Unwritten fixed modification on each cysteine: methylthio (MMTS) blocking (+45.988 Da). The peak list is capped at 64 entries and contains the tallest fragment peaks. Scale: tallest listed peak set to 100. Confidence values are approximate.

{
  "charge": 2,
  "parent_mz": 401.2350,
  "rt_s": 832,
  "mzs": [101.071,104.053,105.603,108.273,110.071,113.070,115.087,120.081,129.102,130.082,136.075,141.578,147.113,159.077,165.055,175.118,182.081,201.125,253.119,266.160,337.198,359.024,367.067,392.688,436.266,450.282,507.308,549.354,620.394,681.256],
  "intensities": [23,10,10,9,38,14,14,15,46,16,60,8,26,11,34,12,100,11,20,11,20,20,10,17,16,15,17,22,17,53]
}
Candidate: KHAVLAY
Probability: 98%
Alternative assignments: -
PTMs: none | Elemental formula: C38H60N10O9 | Precursor mass error: +1.2 ppm | Explained intensity: 44% | Backbone bonds with an ion: 5 of 6 | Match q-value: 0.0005 | Specificity: one end was not made by the enzyme
Fragment assignments:
110.071 → Imm-H
136.075 → Imm-Y
182.081 → y1
253.119 → y2
266.160 → b2
337.198 → b3
436.266 → b4
549.354 → b5
620.394 → b6

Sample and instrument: The sample material stems from Acipenser baerii. The digest was prepared with trypsin. Source instrument: Orbitrap Exploris 480.